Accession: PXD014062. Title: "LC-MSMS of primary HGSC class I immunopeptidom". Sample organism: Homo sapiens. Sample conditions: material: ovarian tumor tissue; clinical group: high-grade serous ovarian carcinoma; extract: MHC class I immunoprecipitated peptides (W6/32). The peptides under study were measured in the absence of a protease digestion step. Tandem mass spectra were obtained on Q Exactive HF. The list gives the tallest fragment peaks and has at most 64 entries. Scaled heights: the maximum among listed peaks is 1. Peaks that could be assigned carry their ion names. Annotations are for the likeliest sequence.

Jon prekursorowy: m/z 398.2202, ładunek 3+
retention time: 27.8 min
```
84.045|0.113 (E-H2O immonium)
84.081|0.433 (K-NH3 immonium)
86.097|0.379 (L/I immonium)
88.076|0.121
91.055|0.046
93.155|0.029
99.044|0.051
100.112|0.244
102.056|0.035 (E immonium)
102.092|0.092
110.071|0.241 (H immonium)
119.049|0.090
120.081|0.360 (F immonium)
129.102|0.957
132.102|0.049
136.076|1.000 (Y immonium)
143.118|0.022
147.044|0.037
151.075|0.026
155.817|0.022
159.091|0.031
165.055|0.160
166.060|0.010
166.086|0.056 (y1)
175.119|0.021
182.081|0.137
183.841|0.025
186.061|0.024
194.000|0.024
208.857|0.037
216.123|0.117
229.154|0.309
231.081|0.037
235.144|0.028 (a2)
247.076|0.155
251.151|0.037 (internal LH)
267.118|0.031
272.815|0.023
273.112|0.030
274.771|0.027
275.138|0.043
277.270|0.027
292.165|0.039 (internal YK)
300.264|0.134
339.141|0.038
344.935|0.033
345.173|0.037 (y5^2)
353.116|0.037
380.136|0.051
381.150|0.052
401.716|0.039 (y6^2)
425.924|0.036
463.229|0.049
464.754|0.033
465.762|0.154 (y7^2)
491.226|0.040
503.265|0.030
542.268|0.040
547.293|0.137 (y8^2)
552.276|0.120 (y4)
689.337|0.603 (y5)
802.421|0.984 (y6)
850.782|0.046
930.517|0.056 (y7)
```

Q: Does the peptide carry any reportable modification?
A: No reportable modification.

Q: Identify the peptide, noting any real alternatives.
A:
  VYKLHRETF [0.99]

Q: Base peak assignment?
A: mz=136.076; ion=Y immonium; description=the immonium ion of tyrosine

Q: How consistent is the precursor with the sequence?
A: The theoretical m/z is 398.2206, which gives an error of -1.1 ppm.

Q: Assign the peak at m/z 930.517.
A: The m/z 930.517 peak is y7, meaning the last 7 residues (KLHRETF), charge 1+.